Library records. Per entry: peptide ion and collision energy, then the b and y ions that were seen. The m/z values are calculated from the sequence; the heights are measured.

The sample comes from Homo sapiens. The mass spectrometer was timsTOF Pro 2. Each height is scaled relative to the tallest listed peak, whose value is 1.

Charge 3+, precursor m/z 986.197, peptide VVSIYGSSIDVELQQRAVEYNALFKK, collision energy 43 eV
399.260 1.00 [b4]
562.324 0.32 [b5]
1012.546 0.29 [y8]
1082.592 0.78 [y18²⁺]
1169.624 0.54 [y20²⁺]
1198.134 0.47 [y21²⁺]
1279.666 0.87 [y22²⁺]
1379.724 0.60 [y24²⁺]

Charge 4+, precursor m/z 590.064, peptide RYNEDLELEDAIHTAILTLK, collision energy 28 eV
320.172 0.44 [b2]
339.646 0.49 [b5²⁺]
396.188 0.30 [b6²⁺]
434.215 0.24 [b3]
448.782 0.65 [y8²⁺]
474.329 0.24 [y4]
505.324 0.31 [y9²⁺]
540.842 0.44 [y10²⁺]
563.257 0.20 [b4]
581.772 0.41 [b9²⁺]
587.413 0.18 [y5]
598.356 0.32 [y11²⁺]
658.450 0.29 [y6]
662.877 0.70 [y12²⁺]
678.284 0.74 [b5]
719.419 1.00 [y13²⁺]
759.497 0.24 [y7]
783.940 0.53 [y14²⁺]
791.368 0.57 [b6]
840.483 0.32 [y15²⁺]
896.556 0.31 [y8]
920.411 0.31 [b7]
1009.640 0.14 [y9]
1080.678 0.19 [y10]

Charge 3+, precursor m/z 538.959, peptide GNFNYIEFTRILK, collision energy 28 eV
319.140 0.26 [b3]
389.253 0.58 [y6²⁺]
453.774 0.67 [y7²⁺]
510.316 0.92 [y8²⁺]
529.382 0.46 [y4]
591.848 0.65 [y9²⁺]
596.246 0.21 [b5]
630.430 0.18 [y5]
648.869 0.70 [y10²⁺]
722.403 1.00 [y11²⁺]
734.883 0.58 [b12²⁺]
777.498 0.71 [y6]
906.541 0.71 [y7]
1019.625 0.24 [y8]

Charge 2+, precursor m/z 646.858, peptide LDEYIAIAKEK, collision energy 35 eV
229.118 0.34 [b2]
276.155 0.34 [y2]
358.161 0.53 [b3]
404.250 0.43 [y3]
475.287 0.50 [y4]
521.224 0.27 [b4]
588.372 0.10 [y5]
634.308 0.23 [b5]
659.409 1.00 [y6]
705.345 0.20 [b6]
772.493 0.71 [y7]
818.429 0.08 [b7]
935.556 0.49 [y8]
1064.599 0.29 [y9]
1179.626 0.38 [y10]

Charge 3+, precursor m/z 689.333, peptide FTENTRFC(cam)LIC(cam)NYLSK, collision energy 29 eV
249.123 0.67 [b2]
378.166 0.35 [b3]
392.687 0.52 [y6²⁺]
449.229 0.37 [y7²⁺]
505.771 0.35 [y8²⁺]
528.732 0.69 [b8²⁺]
585.274 0.68 [b9²⁺]
585.786 0.47 [y9²⁺]
624.335 0.33 [y5]
721.831 0.26 [b11²⁺]
784.366 0.35 [y6]
844.916 0.67 [y13²⁺]
860.385 0.46 [b13²⁺]
897.450 0.39 [y7]
909.437 1.00 [y14²⁺]
916.927 0.27 [b14²⁺]
959.961 0.50 [y15²⁺]
960.443 0.10 [b15²⁺]
1010.534 0.63 [y8]
1169.541 0.27 [b9]
1170.565 0.39 [y9]

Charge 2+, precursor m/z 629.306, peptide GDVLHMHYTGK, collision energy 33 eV
272.124 1.00 [b3]
468.245 0.51 [y4]
522.267 0.70 [b5]
605.304 0.31 [y5]
653.308 0.74 [b6]
736.345 0.14 [y6]
790.366 0.66 [b7]
873.404 0.55 [y7]
953.430 0.40 [b8]
986.488 0.06 [y8]
1054.478 0.55 [b9]
1111.499 0.45 [b10]

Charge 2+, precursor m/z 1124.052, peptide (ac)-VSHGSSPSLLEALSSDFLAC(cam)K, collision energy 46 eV
307.143 0.65 [y2]
366.177 1.00 [b3]
491.265 0.72 [y4]
510.231 0.89 [b5]
597.263 0.82 [b6]
638.333 0.66 [y5]
781.348 0.39 [b8]
840.392 0.28 [y7]
894.432 0.77 [b9]
927.424 0.28 [y8]
1207.595 0.08 [b12]
1650.841 0.31 [y15]

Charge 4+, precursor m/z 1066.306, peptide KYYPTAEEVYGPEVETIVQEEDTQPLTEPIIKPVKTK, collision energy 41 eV
512.350 0.85 [y9²⁺]
622.795 0.66 [b10²⁺]
764.354 0.37 [b13²⁺]
813.556 0.55 [y7]
813.888 0.68 [b14²⁺]
928.933 0.51 [b16²⁺]
969.051 0.24 [y17²⁺]
982.452 0.42 [b8]
1023.693 0.07 [y9]
1033.573 0.69 [y18²⁺]
1035.009 1.00 [b18²⁺]
1097.602 0.51 [y19²⁺]
1147.136 0.65 [y20²⁺]
1203.678 0.30 [y21²⁺]
1301.605 0.15 [b11]
1318.723 0.62 [y23²⁺]
1368.257 0.37 [y24²⁺]
1481.305 0.42 [y26²⁺]
1509.816 0.87 [y27²⁺]
1626.769 0.06 [b14]
1668.788 0.07 [b29²⁺]

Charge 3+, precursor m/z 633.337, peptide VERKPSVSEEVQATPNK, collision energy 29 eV
358.208 0.45 [y3]
398.737 0.96 [b7²⁺]
506.775 0.45 [b9²⁺]
530.293 0.72 [y5]
551.772 1.00 [y10²⁺]
571.296 0.65 [b10²⁺]
620.830 0.54 [b11²⁺]
658.352 0.32 [y6]
720.378 0.74 [b13²⁺]
757.420 0.49 [y7]
770.902 0.63 [b14²⁺]
796.468 0.42 [b7]
886.463 0.79 [y8]
1015.505 0.47 [y9]

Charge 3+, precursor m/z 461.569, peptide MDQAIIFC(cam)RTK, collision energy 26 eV
248.160 0.18 [y2]
356.184 0.18 [y5²⁺]
375.133 0.15 [b3]
404.262 0.22 [y3]
412.726 0.36 [y6²⁺]
446.170 0.15 [b4]
469.268 0.35 [y7²⁺]
504.787 0.25 [y8²⁺]
559.254 0.12 [b5]
564.292 0.60 [y4]
568.816 0.46 [y9²⁺]
626.329 0.99 [y10²⁺]
672.339 0.12 [b6]
711.361 0.79 [y5]
824.445 1.00 [y6]
937.529 0.63 [y7]
1008.566 0.29 [y8]

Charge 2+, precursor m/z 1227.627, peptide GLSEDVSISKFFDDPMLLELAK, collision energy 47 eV
331.234 0.57 [y3]
573.361 0.59 [y5]
601.283 0.20 [b6]
688.315 0.51 [b7]
914.538 1.00 [y8]
1029.565 0.37 [y9]
1310.663 0.63 [b12]
1425.690 0.98 [b13]
1540.717 0.20 [b14]

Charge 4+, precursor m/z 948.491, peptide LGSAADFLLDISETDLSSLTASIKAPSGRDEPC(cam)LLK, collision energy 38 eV
400.219 0.29 [b5]
515.246 0.48 [b6]
630.364 0.25 [y5]
636.324 1.00 [y11²⁺]
662.314 0.45 [b7]
671.843 0.57 [y12²⁺]
759.407 0.23 [y6]
775.398 0.81 [b8]
792.432 0.58 [y14²⁺]
871.467 0.13 [y16²⁺]
888.483 0.69 [b9]
921.991 0.58 [y17²⁺]
978.533 0.58 [y18²⁺]
1003.509 0.49 [b10]
1022.049 0.46 [y19²⁺]
1065.565 0.77 [y20²⁺]
1116.594 0.46 [b11]
1122.107 0.65 [y21²⁺]
1179.620 0.52 [y22²⁺]
1260.658 0.58 [b25²⁺]
1332.668 0.20 [b13]
1338.181 0.40 [y25²⁺]
1342.678 0.56 [y12]
1394.724 0.19 [y26²⁺]

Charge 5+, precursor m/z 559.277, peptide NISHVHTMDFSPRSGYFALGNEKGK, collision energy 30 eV
228.134 0.48 [b2]
316.672 0.37 [y6²⁺]
332.229 0.08 [y3]
373.214 0.37 [y7²⁺]
452.225 0.39 [b4]
461.272 0.31 [y4]
518.237 0.36 [b9²⁺]
551.294 0.32 [b5]
575.315 0.22 [y5]
632.336 1.00 [y6]
635.288 0.13 [b11²⁺]
688.353 0.42 [b6]
745.420 0.68 [y7]
761.865 0.36 [b13²⁺]
762.402 0.58 [y14²⁺]
805.381 0.28 [b14²⁺]
816.457 0.26 [y8]
833.891 0.26 [b15²⁺]
879.452 0.29 [y16²⁺]
915.423 0.29 [b16²⁺]
988.957 0.42 [b17²⁺]
1024.476 0.24 [b18²⁺]
1053.010 0.19 [y19²⁺]

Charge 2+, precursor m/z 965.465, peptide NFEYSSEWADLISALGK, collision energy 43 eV
391.161 0.56 [b3]
475.287 0.81 [y5]
728.289 0.68 [b6]
816.483 1.00 [y8]
857.331 0.77 [b7]
1073.599 0.56 [y10]
1114.448 0.69 [b9]
1202.642 0.39 [y11]
1289.674 0.47 [y12]
1539.769 0.20 [y14]